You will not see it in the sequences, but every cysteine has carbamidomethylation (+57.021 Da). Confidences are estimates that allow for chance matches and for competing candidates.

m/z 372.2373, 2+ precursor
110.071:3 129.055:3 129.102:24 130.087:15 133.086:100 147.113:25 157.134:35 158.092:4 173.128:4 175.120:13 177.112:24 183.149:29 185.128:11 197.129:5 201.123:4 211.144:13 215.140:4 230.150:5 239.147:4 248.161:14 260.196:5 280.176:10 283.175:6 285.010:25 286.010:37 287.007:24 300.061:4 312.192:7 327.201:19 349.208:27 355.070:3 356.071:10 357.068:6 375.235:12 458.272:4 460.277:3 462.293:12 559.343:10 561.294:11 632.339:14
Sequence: LAPITTK (prob. 0.98)
Modifications: none; Molecular formula: C34H62N8O10; Error: +1.6 ppm; Cleavages seen: 5 of 6; Organism: Drosophila melanogaster; Observed mass: 742.460 Da; Order not shown by the fragments: L1-A2
Peak labels: {"129.102": "y1-H2O", "130.087": "y1-NH3", "147.113": "y1", "157.134": "a2", "185.128": "b2", "230.150": "y2-H2O", "248.161": "y2", "280.176": "y5^2+", "312.192": "PIT internal", "349.208": "y3", "462.293": "y4", "559.343": "y5"}

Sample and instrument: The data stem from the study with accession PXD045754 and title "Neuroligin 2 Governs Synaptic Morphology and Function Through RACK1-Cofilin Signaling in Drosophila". This sample is of Drosophila melanogaster origin. Recorded for this sample: extract: affinity pull-down. Proteolytic enzyme: trypsin. Instrument and fragmentation method: Q Exactive, HCD.